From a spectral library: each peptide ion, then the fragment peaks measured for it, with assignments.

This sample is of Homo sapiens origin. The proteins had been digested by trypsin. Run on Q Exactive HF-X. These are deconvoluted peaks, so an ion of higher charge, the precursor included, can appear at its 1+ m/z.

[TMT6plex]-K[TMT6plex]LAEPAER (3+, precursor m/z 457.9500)
102.055	129	E immonium
110.071	164	?
112.087	82	R-NH3 immonium
136.076	101	?
158.093	105	y1-NH3
173.150	78	?
175.119	556	y1
192.645	816	?
214.936	89	?
215.155	279	?
230.171	999	cleaved tag
248.181	127	?
330.234	174	?
376.276	182	?
386.261	79	?
387.264	110	?
426.255	87	?
429.303	155	?
472.252	347	y4
512.341	116	?
540.338	102	?
559.435	222	a1
587.430	171	b1
672.332	76	y6
672.519	125	a2
700.514	108	b2
771.551	204	b3
785.417	76	y7
872.600	199	a4
896.599	77	?
900.594	500	b4
997.648	211	b5
1040.689	93	a6
1057.585	107	?
1068.684	174	b6
1096.678	86	?
1214.713	649	?
1217.722	301	?
1225.724	113	?
1371.838	843	parent
Estimated probability: 0.99